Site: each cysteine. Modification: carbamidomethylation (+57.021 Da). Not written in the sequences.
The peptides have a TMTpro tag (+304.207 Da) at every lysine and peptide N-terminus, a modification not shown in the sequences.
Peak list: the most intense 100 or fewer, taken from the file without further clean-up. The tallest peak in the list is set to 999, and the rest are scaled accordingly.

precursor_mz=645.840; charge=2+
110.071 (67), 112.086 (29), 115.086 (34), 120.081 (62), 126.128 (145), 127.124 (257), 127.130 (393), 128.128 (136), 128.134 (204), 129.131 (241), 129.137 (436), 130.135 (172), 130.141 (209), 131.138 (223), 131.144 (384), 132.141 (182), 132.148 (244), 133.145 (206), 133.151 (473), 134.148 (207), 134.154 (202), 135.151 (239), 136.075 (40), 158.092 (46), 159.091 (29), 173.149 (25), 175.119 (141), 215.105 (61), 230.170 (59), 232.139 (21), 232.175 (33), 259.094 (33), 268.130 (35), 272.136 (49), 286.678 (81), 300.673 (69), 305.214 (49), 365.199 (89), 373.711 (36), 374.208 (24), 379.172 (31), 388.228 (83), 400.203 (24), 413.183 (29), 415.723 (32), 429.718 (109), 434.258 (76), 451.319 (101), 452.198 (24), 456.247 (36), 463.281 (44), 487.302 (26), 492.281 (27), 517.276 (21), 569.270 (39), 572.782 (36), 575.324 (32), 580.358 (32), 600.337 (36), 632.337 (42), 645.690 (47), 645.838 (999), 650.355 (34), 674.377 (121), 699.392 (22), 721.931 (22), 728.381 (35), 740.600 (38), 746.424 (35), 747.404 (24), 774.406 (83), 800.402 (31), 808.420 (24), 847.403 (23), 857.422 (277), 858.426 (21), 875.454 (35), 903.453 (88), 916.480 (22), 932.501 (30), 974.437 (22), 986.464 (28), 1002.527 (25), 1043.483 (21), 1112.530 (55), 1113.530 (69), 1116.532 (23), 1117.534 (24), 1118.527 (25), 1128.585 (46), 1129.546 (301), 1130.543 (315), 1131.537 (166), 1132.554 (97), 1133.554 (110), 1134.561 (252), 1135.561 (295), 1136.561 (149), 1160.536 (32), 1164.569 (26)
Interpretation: EGPWEVGGR
P(correct): 99%
Alternative assignments: nothing close
Chemical formula: C51[13C]7H88N14[15N]2O17; Intensity explained: 64%; Bond coverage: 7 of 8; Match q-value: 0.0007; Source protein: Junctional cadherin 5-associated protein (JCAD, Q9P266); Location: 151-159; Taxon: Homo sapiens; Observed mass: 1289.665 Da; Order not shown by the fragments: P3-W4
Ion assignments: 112.086: immonium R-NH3, 126.128: reporter, 127.124: reporter, 127.130: reporter, 128.128: reporter, 128.134: reporter, 129.131: reporter, 129.137: reporter, 130.135: reporter, 130.141: reporter, 131.138: reporter, 131.144: reporter, 132.141: reporter, 132.148: reporter, 133.145: reporter, 133.151: reporter, 134.148: reporter, 134.154: reporter, 135.151: reporter, 158.092: y1-NH3+, 159.091: immonium W, 175.119: y1+, 232.139: y2+, 272.136: y3-NH3+, 305.214: whole tag, 388.228: y4+, 413.183: int PWE, 434.258: b1+, 463.281: a2+, 517.276: y5+, 569.270: int PWEVG, 645.838: prec++, 774.406: b4+, 800.402: y7+, 857.422: y8+, 858.426: y8+ isotope, 875.454: a5+, 903.453: b5+, 1002.527: b6+

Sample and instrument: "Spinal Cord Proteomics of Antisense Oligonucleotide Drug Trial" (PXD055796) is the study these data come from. The sample under study is from Homo sapiens. Recorded for this sample: run type: fraction series; material: spinal cord tissue; extract: high-pH reversed-phase peptide fraction; fraction: 54. The peptides result from digestion with trypsin. Note that the data were acquired on Orbitrap Astral with HCD fragmentation.